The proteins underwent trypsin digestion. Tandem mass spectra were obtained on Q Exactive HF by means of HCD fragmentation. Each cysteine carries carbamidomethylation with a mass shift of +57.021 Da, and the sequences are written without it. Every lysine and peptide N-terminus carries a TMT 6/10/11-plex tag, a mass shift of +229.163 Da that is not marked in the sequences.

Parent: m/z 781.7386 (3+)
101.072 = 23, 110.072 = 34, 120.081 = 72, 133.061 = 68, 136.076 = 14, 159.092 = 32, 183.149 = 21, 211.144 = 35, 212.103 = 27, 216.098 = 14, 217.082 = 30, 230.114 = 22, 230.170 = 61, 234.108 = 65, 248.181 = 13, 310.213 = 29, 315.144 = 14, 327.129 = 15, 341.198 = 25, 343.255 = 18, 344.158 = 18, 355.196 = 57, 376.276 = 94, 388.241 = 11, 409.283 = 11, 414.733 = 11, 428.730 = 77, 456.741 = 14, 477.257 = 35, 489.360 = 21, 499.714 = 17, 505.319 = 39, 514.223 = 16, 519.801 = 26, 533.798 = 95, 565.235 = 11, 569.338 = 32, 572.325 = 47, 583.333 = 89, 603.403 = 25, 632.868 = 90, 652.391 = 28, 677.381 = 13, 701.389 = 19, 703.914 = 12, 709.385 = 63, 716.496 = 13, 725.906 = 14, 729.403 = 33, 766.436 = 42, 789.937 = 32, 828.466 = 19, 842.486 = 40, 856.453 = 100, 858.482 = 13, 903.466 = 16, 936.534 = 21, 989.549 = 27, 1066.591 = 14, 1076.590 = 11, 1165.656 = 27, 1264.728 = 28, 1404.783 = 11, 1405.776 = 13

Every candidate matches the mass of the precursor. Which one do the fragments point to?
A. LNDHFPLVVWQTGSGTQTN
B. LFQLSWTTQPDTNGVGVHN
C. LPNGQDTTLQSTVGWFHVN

A: LNDHFPLVVWQTGSGTQTN. The counts of b and y ions that match are 17 for A, 2 for B and 2 for C.

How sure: firm, 99%
Fragment ions: 101.07 [immonium Q]; 110.07 [immonium H]; 120.08 [immonium F]; 133.06 [y1]; 159.09 [immonium W]; 183.15 [int(PL-CO)]; 211.14 [int(PL)]; 212.10 [int(QT-H2O)]; 216.10 [y2-H2O]; 217.08 [y2-NH3]; 230.11 [int(QT)]; 230.17 [whole tag]; 234.11 [y2]; 310.21 [int(PLV)]; 315.14 [int(WQ)]; 343.26 [b1]; 344.16 [y3-H2O]; 355.20 [b4 2+]; 409.28 [int(PLVV)]; 428.73 [b5 2+]; 477.26 [b6 2+]; 533.80 [b7 2+]; 572.33 [b3]; 583.33 [b8 2+]; 632.87 [b9 2+]; 709.39 [b4]; 725.91 [b10 2+]; 789.94 [b11 2+]; 856.45 [b5]; 1066.59 [b7]; 1165.66 [b8]; 1264.73 [b9]